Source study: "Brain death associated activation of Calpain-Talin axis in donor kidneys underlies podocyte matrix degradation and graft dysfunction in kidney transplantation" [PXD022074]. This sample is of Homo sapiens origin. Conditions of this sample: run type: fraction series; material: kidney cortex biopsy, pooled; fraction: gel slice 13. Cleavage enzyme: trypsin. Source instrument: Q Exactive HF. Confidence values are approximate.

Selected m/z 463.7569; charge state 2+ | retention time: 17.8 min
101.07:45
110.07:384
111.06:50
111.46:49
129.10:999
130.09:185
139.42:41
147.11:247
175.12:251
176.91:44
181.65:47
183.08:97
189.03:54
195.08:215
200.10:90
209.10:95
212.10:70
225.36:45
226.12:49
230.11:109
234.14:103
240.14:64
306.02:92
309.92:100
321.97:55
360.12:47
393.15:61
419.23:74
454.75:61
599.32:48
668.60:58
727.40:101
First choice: AQKDHLSK
Posterior probability: 95%
Precursor mass error: +1.2 ppm; Bond coverage: 4 of 7; Protein match: TRAF family member-associated NF-kappa-B activator (TANK, Q92844); Location: 158-165; Species: Homo sapiens
Fragment matches: 101.07 (immonium Q), 110.07 (immonium H), 129.10 (y(1)-H2O), 130.09 (y(1)-NH3), 147.11 (y(1)), 183.08 (b(2)-NH3), 200.10 (b(2)), 234.14 (y(2)), 419.23 (y(7)-H2O²⁺), 454.75 (prec-H2O²⁺), 599.32 (y(5)), 727.40 (y(6))